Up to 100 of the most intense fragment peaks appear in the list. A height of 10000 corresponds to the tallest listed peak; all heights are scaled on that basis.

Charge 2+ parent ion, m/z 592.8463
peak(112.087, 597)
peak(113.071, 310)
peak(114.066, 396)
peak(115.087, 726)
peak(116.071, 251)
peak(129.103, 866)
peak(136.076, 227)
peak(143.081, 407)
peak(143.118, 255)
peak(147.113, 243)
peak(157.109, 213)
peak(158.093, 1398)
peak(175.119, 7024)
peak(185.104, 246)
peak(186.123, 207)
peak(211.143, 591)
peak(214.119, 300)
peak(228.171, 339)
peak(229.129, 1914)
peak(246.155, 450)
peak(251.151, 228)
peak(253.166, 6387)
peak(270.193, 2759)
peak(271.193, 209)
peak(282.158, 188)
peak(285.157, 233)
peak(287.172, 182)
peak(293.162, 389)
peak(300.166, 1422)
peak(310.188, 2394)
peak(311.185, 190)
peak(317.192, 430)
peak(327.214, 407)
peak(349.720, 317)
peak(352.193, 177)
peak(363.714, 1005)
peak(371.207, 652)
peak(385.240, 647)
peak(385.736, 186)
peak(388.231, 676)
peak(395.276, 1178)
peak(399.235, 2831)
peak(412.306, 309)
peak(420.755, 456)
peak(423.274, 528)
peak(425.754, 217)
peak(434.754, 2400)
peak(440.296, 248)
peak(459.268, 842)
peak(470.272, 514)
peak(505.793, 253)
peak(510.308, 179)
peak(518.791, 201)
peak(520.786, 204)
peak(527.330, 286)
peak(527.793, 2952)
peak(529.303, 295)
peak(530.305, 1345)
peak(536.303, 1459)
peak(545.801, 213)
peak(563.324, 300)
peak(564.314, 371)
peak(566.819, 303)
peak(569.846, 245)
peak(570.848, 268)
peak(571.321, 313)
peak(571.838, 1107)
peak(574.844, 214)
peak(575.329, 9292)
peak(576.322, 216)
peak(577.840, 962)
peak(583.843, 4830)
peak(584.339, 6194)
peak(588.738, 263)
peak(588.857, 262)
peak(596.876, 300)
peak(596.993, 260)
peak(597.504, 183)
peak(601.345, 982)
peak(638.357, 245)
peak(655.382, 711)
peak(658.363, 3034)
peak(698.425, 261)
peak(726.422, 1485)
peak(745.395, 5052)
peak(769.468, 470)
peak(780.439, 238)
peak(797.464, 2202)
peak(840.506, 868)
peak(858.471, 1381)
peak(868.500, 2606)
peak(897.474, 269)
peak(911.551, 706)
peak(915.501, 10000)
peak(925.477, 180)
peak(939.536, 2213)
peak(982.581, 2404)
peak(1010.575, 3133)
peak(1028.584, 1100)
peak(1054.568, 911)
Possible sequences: {"LRGLSGAAAAAAR": "high, 99%"}
PTMs: none | Calculated mass: 1183.6786 Da | Mass error: -0.4 ppm | Matched intensity: 76% | Bond coverage: 12 of 12
Marked peaks: y11 (915.501), y1 (175.119), b2-NH3 (253.166), precursor-NH3(2+) (584.339), y9 (745.395), precursor-H2O(2+) (583.843), b12 (1010.575), y8 (658.363), y12-NH3(2+) (527.793), b9(2+) (399.235), b2 (270.193), b10 (868.500), a12 (982.581), b10(2+) (434.754), b3-NH3 (310.188), b11 (939.536), b9 (797.464), y2-NH3 (229.129), b8 (726.422), y12(2+) (536.303), y3-NH3 (300.166), y1-NH3 (158.093), y6 (530.305), b8(2+) (363.714), y7 (601.345), y12-NH3 (1054.568), a10 (840.506), y5 (459.268), int(AA-CO) (115.087), y4 (388.231), y4-NH3 (371.207), imm R-NH3 (112.087), b4-NH3 (423.274), b11(2+) (470.272), a9 (769.468), y2 (246.155), y3 (317.192), int(AA) (143.081), b3 (327.214), a4 (412.306), int(AAA) (214.119), b5 (527.330), b12(2+) (505.793), b4 (440.296), b7-NH3 (638.357), b9-NH3 (780.439), int(AAAA) (285.157), y1-H2O (157.109), b5-NH3 (510.308)

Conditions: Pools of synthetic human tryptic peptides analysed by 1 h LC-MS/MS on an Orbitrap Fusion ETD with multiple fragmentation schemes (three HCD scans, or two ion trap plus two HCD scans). Conditions of this sample: run type: standard. Precursors were fragmented using HCD. The sample consists of synthetic peptides.